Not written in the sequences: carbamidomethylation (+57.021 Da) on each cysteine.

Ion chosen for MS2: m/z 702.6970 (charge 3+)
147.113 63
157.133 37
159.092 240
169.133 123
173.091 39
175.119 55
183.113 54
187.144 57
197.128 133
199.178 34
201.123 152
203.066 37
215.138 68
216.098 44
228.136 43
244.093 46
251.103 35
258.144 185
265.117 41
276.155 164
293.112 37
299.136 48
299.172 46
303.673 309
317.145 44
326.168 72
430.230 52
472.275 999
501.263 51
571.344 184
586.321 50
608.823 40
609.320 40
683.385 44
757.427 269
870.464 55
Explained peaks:
147.11 y1 +K
276.16 y2 +E
472.28 y4 +PV
571.34 y5 +V
757.43 y6 +W
317.15 b3 +TTN
430.23 b4 +L
501.26 b5 +A
258.14 y2-H2O
299.14 b3-H2O
169.13 internal-VP-CO
197.13 internal-VP
203.07 internal-SD
216.10 internal-TN
228.14 internal-NL
244.09 internal-DQ
251.10 internal-YS
265.12 internal-EY-CO
293.11 internal-EY
299.17 internal-NLA
326.17 internal-PVE
159.09 Imm-W
Plausible peptides:
1. TTNLALEYSDQLWVPVEK (fairly high, 90%)
Molecular formula: C96H148N22O31 | Mass error: +0.5 ppm | Explained intensity: 74% | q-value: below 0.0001 | Taxon: Streptococcus mutans | Order not fixed by the main ion series: T1-N3, L6-L12, P15-V16

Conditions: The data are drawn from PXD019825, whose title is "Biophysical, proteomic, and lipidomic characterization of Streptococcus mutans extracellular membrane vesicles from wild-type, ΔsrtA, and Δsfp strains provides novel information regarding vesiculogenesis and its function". Organism(s): Streptococcus mutans serotype C. Sample details: material: cytoplasmic membrane; medium: Terleckyj defined medium; genotype: wild type. Proteolysis: trypsin. Mass spectrometer used: Q Exactive HF.